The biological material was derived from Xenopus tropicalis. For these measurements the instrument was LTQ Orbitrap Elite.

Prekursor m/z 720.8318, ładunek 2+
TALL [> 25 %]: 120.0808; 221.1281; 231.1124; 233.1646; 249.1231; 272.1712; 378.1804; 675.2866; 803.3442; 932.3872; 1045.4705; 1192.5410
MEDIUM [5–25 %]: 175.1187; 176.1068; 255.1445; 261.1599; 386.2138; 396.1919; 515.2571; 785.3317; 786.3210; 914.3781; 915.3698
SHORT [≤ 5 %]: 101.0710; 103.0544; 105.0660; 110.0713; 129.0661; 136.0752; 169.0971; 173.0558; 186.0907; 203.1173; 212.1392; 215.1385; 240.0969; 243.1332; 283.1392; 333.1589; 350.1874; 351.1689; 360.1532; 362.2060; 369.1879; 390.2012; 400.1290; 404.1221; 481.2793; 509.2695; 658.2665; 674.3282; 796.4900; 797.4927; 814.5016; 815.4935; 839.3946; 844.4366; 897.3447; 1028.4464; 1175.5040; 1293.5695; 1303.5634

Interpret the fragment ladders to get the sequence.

Converting the precursor at m/z 720.8318 (2+) to neutral mass gives 1439.649 Da.

y series (read from the C-terminus; start 19.018, water plus a proton):
y1 175.1187: +156.1009 = R
y2 272.1712: +97.0525 = P
y3 386.2138: +114.0426 = N
y4 515.2571: +129.0433 = E
y5 675.2866: +160.0295 = C(+57.02)
y6 803.3442: +128.0576 = Q
y7 932.3872: +129.0430 = E
y8 1045.4705: +113.0833 = L/I
y9 1192.5410: +147.0705 = F
Mass difference, last y ion to MH+: 248.12 = a gap (could be F + T, in either order)

The b series is read from the N-terminus and starts from a proton (1.007):
b2 249.1231: +248.1158 = a gap (could be F + T, in either order)
b3 396.1919: +147.0688 = F
b4 509.2695: +113.0776 = L/I

Combined: [gap 248.1158]FLEQC(+57.02)ENPR. These steps give only the mass of each gap. Any L could be I.

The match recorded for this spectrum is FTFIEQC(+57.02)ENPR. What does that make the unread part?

The gap of 248.1158 is FT, calculated 248.116.
Total: 1439.650 Da calculated, 1439.649 Da from the precursor.

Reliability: 99%
Assignments:
- 932.3872: y7
- 120.0808: imm F
- 803.3442: y6
- 1045.4705: y8
- 378.1804: b3-H2O
- 231.1124: b2-H2O
- 1192.5410: y9
- 221.1281: a2
- 675.2866: y5
- 233.1646: int FI-CO
- 272.1712: y2
- 249.1231: b2
- 386.2138: y3
- 914.3781: y7-H2O
- 515.2571: y4
- 786.3210: y6-NH3
- 261.1599: int FI
- 396.1919: b3
- 255.1445: y2-NH3
- 175.1187: y1
- 915.3698: y7-H2O M+1
- 785.3317: y6-H2O
- 243.1332: int IE
- 362.2060: int TFI
- 369.1879: y3-NH3
- 481.2793: a4
- 215.1385: int IE-CO
- 509.2695: b4
- 390.2012: int FIE
- 404.1221: int C(+57.02)EN
- 1175.5040: y9-NH3
- 658.2665: y5-NH3
- 1028.4464: y8-NH3
- 101.0710: imm Q